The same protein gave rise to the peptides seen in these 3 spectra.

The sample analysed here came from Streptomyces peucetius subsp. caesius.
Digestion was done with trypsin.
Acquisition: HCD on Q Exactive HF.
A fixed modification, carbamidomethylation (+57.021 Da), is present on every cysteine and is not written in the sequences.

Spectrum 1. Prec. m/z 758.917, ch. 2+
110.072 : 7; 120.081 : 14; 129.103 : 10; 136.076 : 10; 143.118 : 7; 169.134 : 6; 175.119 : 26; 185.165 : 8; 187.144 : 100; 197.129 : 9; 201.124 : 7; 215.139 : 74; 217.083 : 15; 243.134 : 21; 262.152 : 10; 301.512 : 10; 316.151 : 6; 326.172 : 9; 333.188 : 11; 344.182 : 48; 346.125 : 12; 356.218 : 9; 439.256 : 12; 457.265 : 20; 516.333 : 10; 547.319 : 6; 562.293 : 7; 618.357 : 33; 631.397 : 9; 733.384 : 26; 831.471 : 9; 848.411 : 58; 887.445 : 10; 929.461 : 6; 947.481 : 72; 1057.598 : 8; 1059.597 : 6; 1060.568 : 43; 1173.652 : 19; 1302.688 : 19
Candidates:
  TIELLVDDATLASR [0.99]
Fragment assignments: y1 175.119 | y2 262.152 | y3 333.188 | y5 547.319 | y6 618.357 | y7 733.384 | y8 848.411 | y9 947.481 | y10 1060.568 | y11 1173.652 | y12 1302.688 | b2 215.139 | b3 344.182 | b4 457.265 | y9-H2O 929.461 | b2-H2O 197.129 | b3-H2O 326.172 | b4-H2O 439.256 | a2 187.144 | internal IE 243.134 | internal IEL 356.218

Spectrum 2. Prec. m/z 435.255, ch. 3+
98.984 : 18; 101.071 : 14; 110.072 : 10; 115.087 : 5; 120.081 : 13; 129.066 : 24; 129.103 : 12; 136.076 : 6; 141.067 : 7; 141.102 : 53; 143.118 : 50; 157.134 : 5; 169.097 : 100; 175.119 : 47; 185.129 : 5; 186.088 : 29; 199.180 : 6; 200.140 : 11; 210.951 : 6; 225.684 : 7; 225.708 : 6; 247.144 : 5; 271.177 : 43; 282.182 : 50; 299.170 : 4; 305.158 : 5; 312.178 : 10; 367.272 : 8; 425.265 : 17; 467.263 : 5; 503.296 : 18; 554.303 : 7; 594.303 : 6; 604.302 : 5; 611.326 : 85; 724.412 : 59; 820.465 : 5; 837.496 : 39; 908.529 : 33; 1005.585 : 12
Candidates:
  AGGIPALLGELHR [0.99]
Fragment assignments: y1 175.119 | y2 312.178 | y3 425.265 | y4 554.303 | y5 611.326 | y6 724.412 | y7 837.496 | y8 908.529 | y9 1005.585 | y9^2 503.296 | b2 129.066 | b3 186.088 | b4 299.170 | b6 467.263 | y5-NH3 594.303 | y7-NH3 820.465 | a2 101.071 | a4 271.177 | internal PA-CO 141.102 | internal AL-CO 157.134 | internal PA 169.097 | internal AL 185.129 | internal IPA 282.182 | imm. H 110.072

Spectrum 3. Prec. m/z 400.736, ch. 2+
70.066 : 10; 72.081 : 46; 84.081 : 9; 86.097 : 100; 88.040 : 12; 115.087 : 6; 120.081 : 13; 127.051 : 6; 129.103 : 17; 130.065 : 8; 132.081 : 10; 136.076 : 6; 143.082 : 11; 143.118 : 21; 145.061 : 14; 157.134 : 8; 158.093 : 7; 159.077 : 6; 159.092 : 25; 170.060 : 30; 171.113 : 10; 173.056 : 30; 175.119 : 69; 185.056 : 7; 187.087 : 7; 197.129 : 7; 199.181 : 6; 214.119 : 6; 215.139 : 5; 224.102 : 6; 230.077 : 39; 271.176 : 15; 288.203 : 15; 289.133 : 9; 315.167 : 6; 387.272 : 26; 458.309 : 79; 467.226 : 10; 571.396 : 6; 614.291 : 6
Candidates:
  DGGLAVLR [0.99]
Fragment assignments: y1 175.119 | y2 288.203 | y3 387.272 | y4 458.309 | y5 571.396 | b2 173.056 | b3 230.077 | y1-NH3 158.093 | y2-NH3 271.176 | a1 88.040 | a2 145.061 | internal GL-CO 143.118 | internal GL 171.113 | imm. V 72.081 | imm. L/I 86.097

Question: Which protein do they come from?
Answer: Dihydroxy-acid dehydratase (ilvD, A0ABY6I9G1).

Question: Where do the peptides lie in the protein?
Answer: AGGIPALLGELHR (334-346), DGGLAVLR (425-432), TIELLVDDATLASR (561-574).

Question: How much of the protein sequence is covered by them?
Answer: Residue count: 35 covered of 617 total (6%).